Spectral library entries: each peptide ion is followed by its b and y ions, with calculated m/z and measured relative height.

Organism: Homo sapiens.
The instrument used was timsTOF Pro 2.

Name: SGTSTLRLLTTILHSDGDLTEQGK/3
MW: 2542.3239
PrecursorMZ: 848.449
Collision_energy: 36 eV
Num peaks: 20
566.322 41 b11++
593.770 100 y11++
650.312 13 y12++
675.367 24 y6
679.406 50 b13++
747.936 63 b14++
757.378 47 y14++
847.416 42 y8
848.965 19 b16++
929.541 28 b9
962.443 14 y9
991.531 48 b19++
1030.589 8 b10
1042.055 32 b20++
1049.475 47 y10
1106.576 39 b21++
1131.637 22 b11
1170.606 26 b22++
1186.533 52 y11
1244.721 14 b12

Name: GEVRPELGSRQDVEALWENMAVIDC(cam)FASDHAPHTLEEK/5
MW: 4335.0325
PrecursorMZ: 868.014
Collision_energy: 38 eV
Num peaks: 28
405.198 27 y3
588.786 25 y10++
619.330 28 y5
662.834 59 b12++
668.336 27 b6
712.368 34 b13++
756.389 20 y6
776.889 38 b14++
781.420 26 b7
812.408 41 b15++
821.370 37 y14++
853.441 19 y7
868.950 100 b16++
878.883 17 y15++
924.479 34 y8
935.425 47 y16++
961.990 33 b17++
984.960 56 y17++
1020.478 29 y18++
1026.511 30 b18++
1061.537 28 y9
1083.532 25 b19++
1143.020 45 y20++
1149.053 18 b20++
1176.564 22 y10
1184.571 28 b21++
1334.634 23 y12
1481.702 22 y13

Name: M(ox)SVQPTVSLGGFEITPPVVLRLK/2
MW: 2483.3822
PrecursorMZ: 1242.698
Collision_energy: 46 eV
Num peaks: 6
462.202 57 b4
824.572 100 y7
921.624 25 y8
959.487 79 b9
1022.672 67 y9
1525.910 54 y14

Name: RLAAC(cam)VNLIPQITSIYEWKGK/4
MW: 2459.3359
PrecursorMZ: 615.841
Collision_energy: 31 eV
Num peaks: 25
341.230 41 b3
393.208 49 b7++
405.711 30 y6++
412.267 88 b4
449.750 52 b8++
505.769 28 y8++
506.292 37 b9++
518.309 25 y4
572.297 33 b5
647.351 34 y5
671.366 33 b6
676.864 26 y11++
725.390 100 y12++
725.914 34 b13++
781.932 30 y13++
785.409 27 b7
810.414 62 y6
838.475 39 y14++
898.493 47 b8
923.499 31 y7
1010.531 43 y8
1011.577 18 b9
1111.578 20 y9
1224.662 35 y10
1449.774 10 y12

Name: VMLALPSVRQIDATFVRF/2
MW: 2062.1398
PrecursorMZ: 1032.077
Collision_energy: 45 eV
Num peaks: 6
415.237 45 b4
740.409 100 y6
968.520 77 y8
1095.634 23 b10
1323.745 48 b12
1535.833 15 y13

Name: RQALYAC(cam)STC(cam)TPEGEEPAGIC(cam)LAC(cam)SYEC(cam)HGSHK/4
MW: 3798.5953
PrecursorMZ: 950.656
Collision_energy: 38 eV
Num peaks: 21
352.198 100 b6++
469.288 74 b4
656.792 87 b11++
668.264 97 y11++
703.389 55 b6
769.840 63 b13++
854.357 53 y7
863.419 43 b7
927.393 55 b16++
950.451 49 b8
973.919 67 y17++
1038.440 78 y18++
1051.499 55 b9
1096.491 13 b20++
1131.472 62 y20++
1195.994 43 y21++
1244.520 91 y22++
1295.044 57 y23++
1312.577 29 b11
1375.059 29 y24++
1425.583 53 y25++

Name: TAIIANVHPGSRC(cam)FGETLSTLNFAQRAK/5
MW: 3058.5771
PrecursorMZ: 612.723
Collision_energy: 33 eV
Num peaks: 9
218.150 75 y2
502.310 100 y4
573.347 53 y5
720.415 38 y6
820.468 68 b8
834.458 65 y7
947.542 28 y8
1120.566 54 y20++
1135.622 68 y10

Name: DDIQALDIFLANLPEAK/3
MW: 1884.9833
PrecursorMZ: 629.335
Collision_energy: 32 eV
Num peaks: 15
344.145 66 b3
444.245 89 y4
543.241 42 b5
557.329 45 y5
656.325 30 b6
671.372 50 y6
672.382 69 y12++
742.409 100 y7
771.352 53 b7
855.493 74 y8
884.436 59 b8
1002.562 57 y9
1031.504 40 b9
1115.646 49 y10
1230.673 18 y11

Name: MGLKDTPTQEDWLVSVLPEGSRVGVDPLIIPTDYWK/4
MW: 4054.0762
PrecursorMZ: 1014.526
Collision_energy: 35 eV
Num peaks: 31
405.195 26 y6++
430.248 13 b4
461.737 32 y7++
623.348 34 y10++
646.323 12 b6
680.861 24 y11++
701.819 29 b12++
758.361 27 b13++
758.906 21 y13++
807.895 43 b14++
808.440 23 y14++
809.383 31 y6
851.411 25 b15++
900.945 30 b16++
922.467 19 y7
957.487 46 b17++
958.517 17 y17++
972.482 13 b9
1071.565 100 y19++
1101.525 15 b10
1128.107 46 y20++
1177.641 21 y21++
1216.551 14 b11
1221.157 31 y22++
1245.688 12 y10
1270.147 31 b23++
1270.692 19 y23++
1327.234 12 y24++
1348.192 45 b25++
1360.715 11 y11
1402.631 21 b12